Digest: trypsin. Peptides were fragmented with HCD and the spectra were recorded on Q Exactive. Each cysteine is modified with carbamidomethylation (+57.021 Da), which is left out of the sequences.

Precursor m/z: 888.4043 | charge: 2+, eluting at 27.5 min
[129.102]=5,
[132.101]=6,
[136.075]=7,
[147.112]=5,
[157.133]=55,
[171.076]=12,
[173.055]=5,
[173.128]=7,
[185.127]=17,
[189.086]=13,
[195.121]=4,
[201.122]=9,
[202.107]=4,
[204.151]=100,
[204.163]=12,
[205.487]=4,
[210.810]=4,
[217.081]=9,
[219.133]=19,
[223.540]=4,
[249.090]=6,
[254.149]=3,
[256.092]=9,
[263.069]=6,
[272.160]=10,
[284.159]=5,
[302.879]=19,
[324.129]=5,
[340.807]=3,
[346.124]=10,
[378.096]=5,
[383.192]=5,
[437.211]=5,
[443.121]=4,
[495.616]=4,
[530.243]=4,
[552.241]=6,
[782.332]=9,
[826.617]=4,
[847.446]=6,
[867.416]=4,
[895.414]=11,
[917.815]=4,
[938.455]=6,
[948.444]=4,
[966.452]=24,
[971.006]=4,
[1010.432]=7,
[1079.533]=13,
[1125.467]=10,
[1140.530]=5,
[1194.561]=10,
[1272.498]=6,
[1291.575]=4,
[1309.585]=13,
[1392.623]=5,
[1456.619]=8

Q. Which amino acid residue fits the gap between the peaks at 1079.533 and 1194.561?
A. The two peaks differ by 115.028; this matches asparagine (N) with deamidation, residue mass 115.027.

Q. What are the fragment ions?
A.
132.10 y1 +I
219.13 y2 +S
185.13 b2 +AI
272.16 b3 +S
530.24 b5 +EE
895.41 b8 +LDH
966.45 b9 +A
1079.53 b10 +L
1194.56 b11 +N(+0.98)
1309.59 b12 +D
1456.62 b13 +M(+15.99)
201.12 y2-H2O
254.15 b3-H2O
383.19 b4-H2O
948.44 b9-H2O
1291.58 b12-H2O
1392.62 b13-CH4SO
157.13 a2
867.42 a8
938.46 a9
324.13 DHA internal
346.12 SEE internal
378.10 N(+0.98)DM(+15.99) internal
437.21 LDHA internal

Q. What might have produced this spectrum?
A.
- AISEELDHALN(+0.98)DM(+15.99)TSI	99%

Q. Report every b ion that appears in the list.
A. b2, b3, b5, b8, b9, b10, b11, b12 and b13.